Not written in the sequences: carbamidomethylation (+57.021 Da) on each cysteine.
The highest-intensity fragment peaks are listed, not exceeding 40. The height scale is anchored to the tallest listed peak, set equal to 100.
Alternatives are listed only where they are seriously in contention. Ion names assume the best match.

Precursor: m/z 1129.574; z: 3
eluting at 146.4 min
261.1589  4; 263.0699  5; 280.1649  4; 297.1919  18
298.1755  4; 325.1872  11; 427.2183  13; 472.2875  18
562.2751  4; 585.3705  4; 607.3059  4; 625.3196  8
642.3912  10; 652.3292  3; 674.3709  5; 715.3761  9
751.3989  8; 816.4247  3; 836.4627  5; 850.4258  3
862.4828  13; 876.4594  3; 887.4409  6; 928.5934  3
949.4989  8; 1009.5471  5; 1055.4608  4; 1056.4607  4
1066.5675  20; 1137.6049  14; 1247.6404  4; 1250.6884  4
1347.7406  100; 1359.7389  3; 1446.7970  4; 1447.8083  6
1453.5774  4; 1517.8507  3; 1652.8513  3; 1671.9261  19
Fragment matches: 472.2875 [y4] | 585.3705 [y5] | 642.3912 [y6] | 862.4828 [y8] | 1009.5471 [y9] | 1066.5675 [y10] | 1137.6049 [y11] | 1250.6884 [y12] | 1347.7406 [y13] | 674.3709 [y13++] | 1446.7970 [y14] | 1517.8507 [y15] | 1671.9261 [y17] | 836.4627 [y17++] | 261.1589 [b2] | 280.1649 [internal PSL-H2O] | 298.1755 [internal PSL] | 325.1872 [internal PGAV] | 427.2183 [internal PSLE] | 625.3196 [internal PTPSLE] | 1447.8083 [y14 isotope]
Sequence: LFNYMYSTAPTPSLEPGAVPLAGFGYGLPISR (90%)
Elemental formula: C159H236N36O44S
Calculated monoisotopic mass: 3385.7057 Da
Intensity explained: 74%
Backbone bonds with an ion: 13 of 31
Order taken from the database: L1-F2, N3-E15, P16-G17, G25-Y26, P29-R32

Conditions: Taxonomy: Dicentrarchus labrax. Peptides were produced with trypsin as the protease. Spectrometer: Q Exactive.